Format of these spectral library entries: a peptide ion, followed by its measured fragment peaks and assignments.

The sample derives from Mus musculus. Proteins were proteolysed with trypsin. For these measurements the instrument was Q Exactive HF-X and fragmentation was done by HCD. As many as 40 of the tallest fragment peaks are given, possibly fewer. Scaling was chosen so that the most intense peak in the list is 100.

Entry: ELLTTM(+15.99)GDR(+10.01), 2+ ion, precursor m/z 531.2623
74.061 12 T immonium
84.045 12 E-H2O immonium
84.081 12
86.097 100 L/I immonium
127.087 23
129.103 37
136.076 39
155.081 40
175.120 20
197.129 15
215.139 56 a2
215.978 8
233.095 12
243.134 22 b2
244.165 11
268.165 14
301.187 12
357.177 9 y3
360.197 5
362.203 6
431.733 8
467.248 14
490.258 6
502.768 11
504.210 7 y4
523.262 13
541.259 11 y5-CH4SO
605.259 17 y5
618.828 9
638.284 13
642.307 21 y6-CH4SO
674.350 8
706.306 27 y6
726.368 13
732.361 5
755.393 15 y7-CH4SO
801.357 10
813.454 7
819.387 14 y7
833.411 6
Estimated probability: 99%

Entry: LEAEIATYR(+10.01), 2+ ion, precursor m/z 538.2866
84.045 6 E-H2O immonium
84.081 20
86.097 100 L/I immonium
87.056 5
120.081 24
129.102 74
131.081 18
147.113 18
175.119 26
186.124 24
201.087 8
215.139 51 a2
215.833 7
226.119 12
243.134 37 b2
246.181 27
305.686 7
314.171 10 b3
328.186 5
340.161 15
361.208 13
363.178 6
415.219 10 int. EIAT
449.238 6 y3
453.246 11
474.293 17
516.801 26
520.276 19 y4
529.792 14
633.360 18 y5
660.391 29
673.397 6
713.429 19
731.435 9
762.400 13 y6
818.462 12
820.464 5
833.437 48 y7
889.499 6
962.480 8 y8
Estimated probability: 99%

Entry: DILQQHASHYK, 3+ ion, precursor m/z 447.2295
110.072 9 H immonium
129.102 14 y1-H2O
131.118 9
136.076 13 Y immonium
147.113 11 y1
156.102 9
201.123 100 a2
225.123 4
227.175 8 int. IL
229.118 10 b2
242.150 11 int. LQ
301.129 3 int. HY
310.176 9 y2
343.015 6
359.028 7
361.026 32
426.708 4 y7-H2O++
427.202 6 y7-NH3++
490.738 7 y8-H2O++
491.232 12 y8-NH3++
534.266 5 y4
538.769 3
556.286 14 y9++
569.291 8
605.303 6 y5
665.336 1
668.359 3
703.338 1
724.330 1
742.362 7 y6
774.402 1
802.391 2
852.401 2
853.394 5 y7-NH3
870.419 4 y7
Estimated probability: 99%